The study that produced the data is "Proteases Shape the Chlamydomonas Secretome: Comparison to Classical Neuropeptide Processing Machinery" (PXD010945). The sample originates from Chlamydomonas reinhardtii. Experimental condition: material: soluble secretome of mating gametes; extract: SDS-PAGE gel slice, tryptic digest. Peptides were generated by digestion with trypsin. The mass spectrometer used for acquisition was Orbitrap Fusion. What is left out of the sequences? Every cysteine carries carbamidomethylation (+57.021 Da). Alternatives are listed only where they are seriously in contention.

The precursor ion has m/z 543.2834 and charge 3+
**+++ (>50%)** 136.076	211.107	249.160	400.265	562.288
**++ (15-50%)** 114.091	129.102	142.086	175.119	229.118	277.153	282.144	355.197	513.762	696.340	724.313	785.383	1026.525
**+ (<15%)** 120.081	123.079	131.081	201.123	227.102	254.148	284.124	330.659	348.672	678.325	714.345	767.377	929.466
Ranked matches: {"YIVEPPGELDDPKR": "90%"}
Chemical formula: C73H114N18O24
Calculated monoisotopic mass: 1626.8253 Da
Precursor error: +1.9 ppm
Share of listed intensity explained: 60%
Cleavages seen: 6 of 13
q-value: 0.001
Source protein: Uncharacterized protein (CHLRE_12g484150v5, A0A2K3D1N3)
Protein's organism: Chlamydomonas reinhardtii
Fragment ions: {"175.119": "y1", "400.265": "y3", "929.466": "y8", "1026.525": "y9", "513.762": "y9^2", "562.288": "y10^2", "277.153": "b2", "249.160": "a2", "201.123": "internal VE-28", "211.107": "internal VE-18", "227.102": "internal EP", "229.118": "internal VE", "284.124": "internal PGE", "136.076": "immonium Y"}